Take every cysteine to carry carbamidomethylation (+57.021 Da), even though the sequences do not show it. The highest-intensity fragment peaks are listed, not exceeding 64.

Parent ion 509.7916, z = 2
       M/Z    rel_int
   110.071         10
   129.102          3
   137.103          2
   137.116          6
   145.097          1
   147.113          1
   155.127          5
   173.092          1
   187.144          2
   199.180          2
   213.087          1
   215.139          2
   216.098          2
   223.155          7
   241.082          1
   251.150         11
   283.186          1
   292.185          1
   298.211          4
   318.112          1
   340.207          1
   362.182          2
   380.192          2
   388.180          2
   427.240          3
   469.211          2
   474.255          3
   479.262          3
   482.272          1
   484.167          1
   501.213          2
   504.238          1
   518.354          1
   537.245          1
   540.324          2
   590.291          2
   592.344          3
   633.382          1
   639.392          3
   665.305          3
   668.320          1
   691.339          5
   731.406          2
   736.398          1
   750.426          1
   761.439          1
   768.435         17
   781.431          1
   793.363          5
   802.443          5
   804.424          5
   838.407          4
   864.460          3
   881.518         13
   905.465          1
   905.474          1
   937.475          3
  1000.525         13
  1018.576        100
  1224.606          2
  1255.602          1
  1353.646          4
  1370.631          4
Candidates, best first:
1) HLEVISGQK(+8.01), probability 99%
Chemical formula: C38[13C]6H75N11[15N]2O14; Calculated monoisotopic mass: 1017.5698 Da; Mass error: -1.2 ppm; Bonds covered: 8 of 8; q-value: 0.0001; Protein: Protein CIP2A (CIP2A, Q8TCG1); Location: 32-40; Organism: Homo sapiens; Observed mass: 1017.569 Da; Order taken from the database: none
Identified fragments: 155.127 is y1; 283.186 is y2; 340.207 is y3; 427.240 is y4; 540.324 is y5; 639.392 is y6; 768.435 is y7; 881.518 is y8; 251.150 is b2; 380.192 is b3; 479.262 is b4; 592.344 is b5; 736.398 is b7; 864.460 is b8; 137.116 is y1-H2O; 750.426 is y7-H2O; 362.182 is b3-H2O; 223.155 is a2; 1018.576 is precursor; 110.071 is imm H

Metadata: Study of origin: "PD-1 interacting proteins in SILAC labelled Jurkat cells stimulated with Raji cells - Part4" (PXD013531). Taxon: Homo sapiens. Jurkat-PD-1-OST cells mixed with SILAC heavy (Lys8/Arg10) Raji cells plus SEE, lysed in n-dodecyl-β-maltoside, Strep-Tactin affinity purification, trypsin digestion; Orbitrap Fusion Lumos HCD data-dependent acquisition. Sample details: strain: Jurkat T cells with heavy-labelled Raji B cells; material: PD-1-OST affinity-purified complexes from cell lysate; extract: Strep-Tactin affinity purification. Protease: trypsin. For these measurements the instrument was Orbitrap Fusion Lumos. The software merged each recognised isotope cluster into one peak at charge 1.